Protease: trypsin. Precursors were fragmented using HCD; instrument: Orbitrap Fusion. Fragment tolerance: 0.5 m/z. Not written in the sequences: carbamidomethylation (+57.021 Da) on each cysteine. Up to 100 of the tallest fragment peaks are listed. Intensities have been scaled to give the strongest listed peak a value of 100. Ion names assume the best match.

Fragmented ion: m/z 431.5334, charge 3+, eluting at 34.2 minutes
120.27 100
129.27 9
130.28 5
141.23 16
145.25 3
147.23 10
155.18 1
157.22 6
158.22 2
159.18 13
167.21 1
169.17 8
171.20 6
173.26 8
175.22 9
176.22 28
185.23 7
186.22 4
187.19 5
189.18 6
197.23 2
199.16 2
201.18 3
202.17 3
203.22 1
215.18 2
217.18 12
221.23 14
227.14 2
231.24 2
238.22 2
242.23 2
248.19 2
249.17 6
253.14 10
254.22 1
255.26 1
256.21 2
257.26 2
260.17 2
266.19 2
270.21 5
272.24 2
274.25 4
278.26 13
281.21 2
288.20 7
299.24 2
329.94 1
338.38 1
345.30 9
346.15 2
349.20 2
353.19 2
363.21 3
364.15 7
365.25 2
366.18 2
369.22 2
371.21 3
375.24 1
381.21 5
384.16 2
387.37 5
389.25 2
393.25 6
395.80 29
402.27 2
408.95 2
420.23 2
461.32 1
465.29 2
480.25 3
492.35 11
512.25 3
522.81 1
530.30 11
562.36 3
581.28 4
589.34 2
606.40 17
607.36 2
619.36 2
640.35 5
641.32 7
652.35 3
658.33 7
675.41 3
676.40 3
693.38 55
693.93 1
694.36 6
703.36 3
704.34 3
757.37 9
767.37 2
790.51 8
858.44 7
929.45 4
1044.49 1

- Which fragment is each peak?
  y_1 at 147.23, y_2 at 278.26, y_3 at 393.25, y_4 at 530.30, y_5 at 658.33, y_6 at 757.37, y_6 3+ at 253.14, y_7 at 858.44, y_8 at 929.45, y_8 2+ at 465.29, y_9 at 1044.49, b_2 at 249.17, b_3 at 364.15, y_4-H2O at 512.25, y_5-H2O at 640.35, y_5-NH3 at 641.32, b_2-H2O at 231.24, a_2 at 221.23, Imm-F at 120.27, b_3 13C at 365.25

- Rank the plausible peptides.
  FTDATVQHDMK
Probability: 99%

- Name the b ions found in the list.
  b2 and b3.

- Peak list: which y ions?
  y1, y2, y3, y4, y5, y6, y7, y8 and y9.